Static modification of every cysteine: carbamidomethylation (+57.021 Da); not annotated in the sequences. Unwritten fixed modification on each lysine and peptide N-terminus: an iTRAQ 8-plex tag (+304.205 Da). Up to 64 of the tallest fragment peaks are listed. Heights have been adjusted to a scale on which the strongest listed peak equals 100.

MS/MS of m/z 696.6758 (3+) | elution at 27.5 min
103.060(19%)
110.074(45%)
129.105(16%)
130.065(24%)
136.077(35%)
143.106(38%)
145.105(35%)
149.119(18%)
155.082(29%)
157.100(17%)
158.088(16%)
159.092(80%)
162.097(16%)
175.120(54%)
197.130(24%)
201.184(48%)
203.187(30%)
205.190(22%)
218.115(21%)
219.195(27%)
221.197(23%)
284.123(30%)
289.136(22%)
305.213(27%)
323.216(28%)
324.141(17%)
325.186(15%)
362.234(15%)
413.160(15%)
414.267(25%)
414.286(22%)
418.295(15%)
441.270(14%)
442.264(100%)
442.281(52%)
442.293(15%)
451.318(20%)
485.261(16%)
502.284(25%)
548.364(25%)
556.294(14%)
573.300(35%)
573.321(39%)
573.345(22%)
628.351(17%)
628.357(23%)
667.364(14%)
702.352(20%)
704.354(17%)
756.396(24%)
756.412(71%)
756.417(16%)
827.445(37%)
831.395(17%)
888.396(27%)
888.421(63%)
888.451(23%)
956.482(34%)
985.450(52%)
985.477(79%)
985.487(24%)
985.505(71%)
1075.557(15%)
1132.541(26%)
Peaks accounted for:
110.074,imm. H
159.092,imm. W
175.120,y1
284.123,int PGE
289.136,y2-NH3
305.213,whole tag
442.264,b1
485.261,y4-NH3
502.284,y4
556.294,y5-NH3
573.321,y5
628.351,b2
702.352,y6
756.412,b3
827.445,b4
831.395,y7
888.421,y8
956.482,b5
985.477,y9
1132.541,y10
Likeliest peptide: HWQAEFPGEEAPVMR [99%]
PTMs: only the fixed ones
Molecular formula: C87[13C]7H138N25[15N]O26S
Calculated mass: 2087.0201 Da
Error: -7.0 ppm
Bonds covered: 12 of 14
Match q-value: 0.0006
Source protein: Active breakpoint cluster region-related protein (ABR, A0ABI8ANQ3)
Protein's organism: Felis catus

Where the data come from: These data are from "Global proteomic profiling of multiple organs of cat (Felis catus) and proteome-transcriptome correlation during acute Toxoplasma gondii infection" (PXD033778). The sample was taken from Felis catus. Sample details: time: 7 days post-infection. Protease: trypsin. Instrument of acquisition: TripleTOF 5600.